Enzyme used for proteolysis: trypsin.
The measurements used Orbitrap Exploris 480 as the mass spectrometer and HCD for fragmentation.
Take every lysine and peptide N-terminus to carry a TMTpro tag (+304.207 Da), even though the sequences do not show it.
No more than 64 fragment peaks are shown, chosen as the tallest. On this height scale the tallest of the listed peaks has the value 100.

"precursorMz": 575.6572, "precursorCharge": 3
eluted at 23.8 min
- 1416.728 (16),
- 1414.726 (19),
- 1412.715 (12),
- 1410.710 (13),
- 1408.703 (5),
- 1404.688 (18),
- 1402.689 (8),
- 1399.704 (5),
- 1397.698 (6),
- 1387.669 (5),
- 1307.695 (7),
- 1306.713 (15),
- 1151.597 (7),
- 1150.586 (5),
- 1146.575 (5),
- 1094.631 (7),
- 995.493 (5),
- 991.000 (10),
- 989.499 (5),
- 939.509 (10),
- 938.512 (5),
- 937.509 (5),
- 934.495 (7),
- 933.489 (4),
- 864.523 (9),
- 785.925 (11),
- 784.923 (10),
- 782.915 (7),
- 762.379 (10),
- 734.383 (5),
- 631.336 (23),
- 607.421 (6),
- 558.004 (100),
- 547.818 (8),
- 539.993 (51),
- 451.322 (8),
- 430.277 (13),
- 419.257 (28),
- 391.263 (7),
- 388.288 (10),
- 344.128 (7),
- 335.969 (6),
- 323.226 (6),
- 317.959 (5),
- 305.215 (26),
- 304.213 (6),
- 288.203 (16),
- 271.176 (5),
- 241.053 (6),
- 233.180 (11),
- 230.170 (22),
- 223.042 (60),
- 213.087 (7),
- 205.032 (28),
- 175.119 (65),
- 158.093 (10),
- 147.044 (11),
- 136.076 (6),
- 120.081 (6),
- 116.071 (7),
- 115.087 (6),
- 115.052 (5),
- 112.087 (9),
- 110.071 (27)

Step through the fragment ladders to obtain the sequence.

A neutral mass of 1723.950 Da follows from the precursor at m/z 575.6572 with charge 3+.

y ladder, read from the C-terminal end, beginning with water plus a proton (19.018):
y1 175.119: +156.101 = R
y2 607.421: +432.302 = K(+304.21)
y? 864.523: +257.102 = a gap (could be A + W, or E + Q, in either order)
y? 1094.631: +230.108 = a gap (could be E + T, or M + V, in either order)
y? 1306.713: +212.082 = a gap (could be D + P, in either order)
Final y -> MH+: 418.24 = N with the terminal +304.21

b ladder from the N-terminus, baseline proton = 1.007:
b1 419.257: +418.250 = N with the terminal +304.21
b3 631.336: +212.079 = a gap (could be D + P, in either order)
b4 762.379: +131.043 = M
b? 989.499: +227.120 = a gap (could be A + R, or L/I + N, or Q + V, in either order)
Last b ion to MH+ minus water: 717.45 = unidentified residues

The complement of y 864.523 lies 99.06 from b 762.379: V
The complement of y 864.523 lies 128.06 from b 989.499: a gap (could be Q, or A + G, in either order)
The complement of y 607.421 lies 129.04 from b 989.499: E

Sequence with mass gaps: N(212.079 Da)MV(128.06 Da)EKR.

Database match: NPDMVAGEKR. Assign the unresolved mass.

212.079 = PD (calculated 212.080)
128.06 = AG (calculated 128.059)
The peptide's calculated mass is 1723.954 Da.

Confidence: firm, 99%
Ions assigned: 112.087 Imm-R-NH3; 158.093 y(1)-NH3; 175.119 y(1); 304.213 y(2) 2+; 305.215 tag ion; 344.128 int. PDM; 391.263 a(1); 419.257 b(1); 547.818 y(7) 2+; 607.421 y(2); 631.336 b(3); 734.383 a(4); 762.379 b(4); 864.523 y(5); 989.499 b(7); 1094.631 y(7); 1306.713 y(9)